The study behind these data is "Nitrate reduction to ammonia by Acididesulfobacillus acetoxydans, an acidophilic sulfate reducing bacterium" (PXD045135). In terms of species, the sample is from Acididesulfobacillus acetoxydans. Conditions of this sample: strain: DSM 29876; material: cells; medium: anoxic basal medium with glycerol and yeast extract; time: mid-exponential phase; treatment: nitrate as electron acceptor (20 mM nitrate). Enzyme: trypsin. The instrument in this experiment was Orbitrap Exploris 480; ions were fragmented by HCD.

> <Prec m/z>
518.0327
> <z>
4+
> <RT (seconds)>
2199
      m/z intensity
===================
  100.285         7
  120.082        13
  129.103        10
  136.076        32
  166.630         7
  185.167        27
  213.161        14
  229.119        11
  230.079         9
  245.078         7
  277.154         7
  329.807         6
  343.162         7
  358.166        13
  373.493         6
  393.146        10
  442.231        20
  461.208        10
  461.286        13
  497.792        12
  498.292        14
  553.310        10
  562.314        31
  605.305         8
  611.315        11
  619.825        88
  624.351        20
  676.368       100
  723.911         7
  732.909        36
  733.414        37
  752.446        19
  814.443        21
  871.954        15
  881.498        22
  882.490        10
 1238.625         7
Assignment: VLNDYLLDELEKYTKRG
Confidence: confident, 99%
Modifications: none | Formula: C93H149N23O30 | Theoretical neutral mass: 2068.0841 Da | Explained intensity: 88% | Cleavages seen: 12 of 16 | Protein match: Global transcriptional regulator CodY (codY, A0A8S0XCK3) | Protein positions: 246-262 | Taxon: Acididesulfobacillus acetoxydans
Fragment ions:
| m/z | ion |
|---|---|
| 676.368 | y11++ |
| 619.825 | y10++ |
| 733.414 | y12++ M+1 |
| 732.909 | y12++ |
| 136.076 | immonium Y |
| 562.314 | y9++ |
| 185.167 | a2 |
| 881.498 | y7 |
| 814.443 | y13++ |
| 624.351 | y5 |
| 442.231 | b4 |
| 752.446 | y6 |
| 871.954 | y14++ |
| 498.292 | y8++ M+1 |
| 213.161 | b2 |
| 358.166 | LDE internal |
| 461.286 | y4 |
| 497.792 | y8++ |
| 229.119 | LD internal |
| 611.315 | y10-NH3++ |
| 553.310 | y9-H2O++ |
| 393.146 | NDY internal |
| 230.079 | ND internal |
| 605.305 | b5 |
| 343.162 | LND internal |
| 245.078 | DE internal |
| 723.911 | y12-H2O++ |